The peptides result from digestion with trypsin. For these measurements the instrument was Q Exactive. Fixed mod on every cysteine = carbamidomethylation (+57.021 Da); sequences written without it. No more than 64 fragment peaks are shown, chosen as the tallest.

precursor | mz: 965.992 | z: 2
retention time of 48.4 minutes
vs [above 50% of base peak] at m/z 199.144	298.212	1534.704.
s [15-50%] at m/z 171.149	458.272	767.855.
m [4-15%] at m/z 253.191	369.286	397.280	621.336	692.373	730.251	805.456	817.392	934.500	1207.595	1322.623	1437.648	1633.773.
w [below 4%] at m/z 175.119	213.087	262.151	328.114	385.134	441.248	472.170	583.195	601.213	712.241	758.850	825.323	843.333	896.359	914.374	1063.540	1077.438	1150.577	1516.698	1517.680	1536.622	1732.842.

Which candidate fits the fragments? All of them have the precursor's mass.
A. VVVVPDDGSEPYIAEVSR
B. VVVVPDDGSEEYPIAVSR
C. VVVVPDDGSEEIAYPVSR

C: VVVVPDDGSEEIAYPVSR.

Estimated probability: 99%
Matched peaks:
  171.149 a(2)
  175.119 y(1)
  199.144 b(2)
  213.087 PD internal
  262.151 y(2)
  298.212 b(3)
  328.114 PDD internal
  369.286 a(4)
  385.134 PDDG internal
  397.280 b(4)
  441.248 y(4)-NH3
  458.272 y(4)
  472.170 PDDGS internal
  601.213 PDDGSE internal
  621.336 y(5)
  692.373 y(6)
  758.850 y(14)-H2O 2+
  767.855 y(14) 2+
  805.456 y(7)
  817.392 y(15) 2+
  934.500 y(8)
  1063.540 y(9)
  1150.577 y(10)
  1207.595 y(11)
  1322.623 y(12)
  1437.648 y(13)
  1516.698 y(14)-H2O
  1517.680 y(14)-NH3
  1534.704 y(14)
  1633.773 y(15)
  1732.842 y(16)